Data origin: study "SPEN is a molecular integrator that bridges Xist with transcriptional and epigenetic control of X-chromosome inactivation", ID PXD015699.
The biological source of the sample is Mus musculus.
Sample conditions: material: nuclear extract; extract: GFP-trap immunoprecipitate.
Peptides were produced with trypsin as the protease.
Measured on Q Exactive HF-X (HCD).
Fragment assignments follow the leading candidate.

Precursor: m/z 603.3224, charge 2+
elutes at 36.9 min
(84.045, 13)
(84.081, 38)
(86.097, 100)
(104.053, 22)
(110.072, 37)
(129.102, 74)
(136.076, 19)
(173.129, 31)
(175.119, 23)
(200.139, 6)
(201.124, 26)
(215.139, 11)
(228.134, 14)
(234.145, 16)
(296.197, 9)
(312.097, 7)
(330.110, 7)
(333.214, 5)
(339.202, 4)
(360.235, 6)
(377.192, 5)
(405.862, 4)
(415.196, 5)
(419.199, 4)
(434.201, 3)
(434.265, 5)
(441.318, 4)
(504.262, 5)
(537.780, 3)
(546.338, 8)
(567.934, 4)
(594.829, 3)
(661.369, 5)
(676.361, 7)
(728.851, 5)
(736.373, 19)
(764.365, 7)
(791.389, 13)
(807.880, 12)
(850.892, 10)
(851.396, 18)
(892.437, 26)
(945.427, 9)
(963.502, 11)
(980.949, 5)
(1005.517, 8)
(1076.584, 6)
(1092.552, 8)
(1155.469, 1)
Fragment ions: 84.045 = Q-NH3 immonium | 84.081 = K-NH3 immonium | 86.097 = L/I immonium | 129.102 = y1-H2O | 173.129 = a2 | 201.124 = b2 | 234.145 = y2 | 296.197 = b3-H2O | 333.214 = y3 | 434.265 = y4 | 537.780 = y10-H2O^2+ | 676.361 = y6 | 791.389 = y7 | 892.437 = y8 | 1005.517 = y9 | 1092.552 = y10
Suggested sequence: LSLTDNQTVSK
Confidence in the match: 0.99
Mods: none
Formula: C50H88N14O20
Precursor error: +0.3 ppm
Share of listed intensity explained: 55%
Bond coverage: 8 of 10
Source protein: Lysine-specific demethylase 3A (Kdm3a, Q6PCM1)
Residues: 158-168
Taxon: Mus musculus
Precursor neutral mass: 1204.630 Da